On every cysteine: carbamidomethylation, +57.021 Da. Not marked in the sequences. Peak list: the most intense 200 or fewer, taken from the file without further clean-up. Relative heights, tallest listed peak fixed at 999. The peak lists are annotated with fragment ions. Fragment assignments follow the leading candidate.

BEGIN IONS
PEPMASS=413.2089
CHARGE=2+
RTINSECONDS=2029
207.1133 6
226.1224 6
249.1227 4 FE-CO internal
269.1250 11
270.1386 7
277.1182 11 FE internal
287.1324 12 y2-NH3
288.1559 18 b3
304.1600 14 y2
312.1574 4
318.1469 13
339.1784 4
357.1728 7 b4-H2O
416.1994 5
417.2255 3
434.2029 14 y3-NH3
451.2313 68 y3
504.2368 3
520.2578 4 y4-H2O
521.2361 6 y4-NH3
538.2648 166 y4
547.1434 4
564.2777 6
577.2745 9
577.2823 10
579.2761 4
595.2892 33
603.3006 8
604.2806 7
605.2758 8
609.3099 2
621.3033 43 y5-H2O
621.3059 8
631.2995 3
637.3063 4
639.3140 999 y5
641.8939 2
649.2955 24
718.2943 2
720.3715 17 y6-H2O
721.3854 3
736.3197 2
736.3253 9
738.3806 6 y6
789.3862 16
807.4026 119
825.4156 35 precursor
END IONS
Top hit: SVTSFER
Assignment confidence: very high, 99%
PTMs: none | Chemical formula: C35H56N10O13 | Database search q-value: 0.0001 | Precursor neutral mass: 824.403 Da | Residues whose order the peaks leave open: E6-R7

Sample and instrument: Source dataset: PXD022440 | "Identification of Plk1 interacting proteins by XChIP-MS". The sample is from Xenopus laevis. Experimental condition: material: chromatin immunoprecipitate from sperm nuclei replicated in egg extract; extract: formaldehyde cross-linked chromatin immunoprecipitation, in-gel tryptic digest. Protein cleavage by trypsin. The mass spectrometer used for acquisition was TripleTOF 4600.